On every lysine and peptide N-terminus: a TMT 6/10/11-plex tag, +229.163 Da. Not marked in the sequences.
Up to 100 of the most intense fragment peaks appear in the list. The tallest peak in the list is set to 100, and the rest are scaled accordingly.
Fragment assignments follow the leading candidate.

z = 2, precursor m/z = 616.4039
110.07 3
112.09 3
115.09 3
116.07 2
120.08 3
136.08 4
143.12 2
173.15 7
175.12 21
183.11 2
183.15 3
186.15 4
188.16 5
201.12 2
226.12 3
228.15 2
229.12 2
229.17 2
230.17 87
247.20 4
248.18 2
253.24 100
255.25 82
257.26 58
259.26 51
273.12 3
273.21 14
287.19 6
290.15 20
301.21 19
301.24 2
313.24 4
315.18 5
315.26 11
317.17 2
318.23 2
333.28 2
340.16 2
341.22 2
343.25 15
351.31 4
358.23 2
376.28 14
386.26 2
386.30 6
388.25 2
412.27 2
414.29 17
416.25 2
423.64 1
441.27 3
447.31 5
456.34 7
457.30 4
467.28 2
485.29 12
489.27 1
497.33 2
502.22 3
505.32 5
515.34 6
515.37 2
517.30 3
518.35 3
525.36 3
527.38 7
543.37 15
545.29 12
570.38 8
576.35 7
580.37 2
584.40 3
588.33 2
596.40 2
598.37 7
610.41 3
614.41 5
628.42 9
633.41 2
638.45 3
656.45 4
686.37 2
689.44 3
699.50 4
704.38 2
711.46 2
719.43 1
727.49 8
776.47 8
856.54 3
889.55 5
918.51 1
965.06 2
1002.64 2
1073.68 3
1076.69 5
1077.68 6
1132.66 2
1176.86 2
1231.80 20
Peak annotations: 376.28 (y1) | 505.32 (y2) | 576.35 (y3) | 689.44 (y4) | 776.47 (y5) | 889.55 (y6) | 343.25 (b1) | 456.34 (b2) | 543.37 (b3) | 656.45 (b4) | 727.49 (b5) | 856.54 (b6) | 525.36 (b3-H2O) | 638.45 (b4-H2O) | 315.26 (a1) | 515.37 (a3) | 699.50 (a5) | 1231.80 (precursor) | 230.17 (tag ion)
Proposed peptide: LLSIAEK
Posterior probability: 0.90
Modifications: only the fixed ones
Formula: C51[13C]8H104N10[15N]2O15
Theoretical neutral mass: 1230.7953 Da
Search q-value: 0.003
Precursor neutral mass: 1230.793 Da

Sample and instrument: Organism(s): Lathyrus oleraceus subsp. oleraceus. Recorded for this sample: material: seed protein isolate. The proteins were cleaved with trypsin. The experiment used Q Exactive as its mass spectrometer.